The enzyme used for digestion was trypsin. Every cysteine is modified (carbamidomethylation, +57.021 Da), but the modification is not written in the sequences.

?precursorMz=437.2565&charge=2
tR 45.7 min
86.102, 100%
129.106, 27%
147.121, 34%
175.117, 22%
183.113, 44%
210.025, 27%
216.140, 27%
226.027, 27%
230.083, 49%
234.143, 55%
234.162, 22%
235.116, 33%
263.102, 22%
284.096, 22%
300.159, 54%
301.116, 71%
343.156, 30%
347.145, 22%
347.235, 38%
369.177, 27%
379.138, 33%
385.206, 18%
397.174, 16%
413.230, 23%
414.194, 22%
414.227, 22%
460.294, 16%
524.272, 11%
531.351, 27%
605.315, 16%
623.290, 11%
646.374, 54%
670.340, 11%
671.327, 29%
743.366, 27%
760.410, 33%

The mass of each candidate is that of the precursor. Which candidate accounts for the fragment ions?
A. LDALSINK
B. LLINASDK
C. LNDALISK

Answer: C, LNDALISK. Matched b and y ions: 2 for A, 1 for B and 7 for C.

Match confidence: confident, 99%
Assigned peaks: y2 +SK at 234.143; y3 +I at 347.235; y5 +AL at 531.351; y6 +D at 646.374; y7 +N at 760.410; b3 +LND at 343.156; b4 +A at 414.194; b4-NH3 at 397.174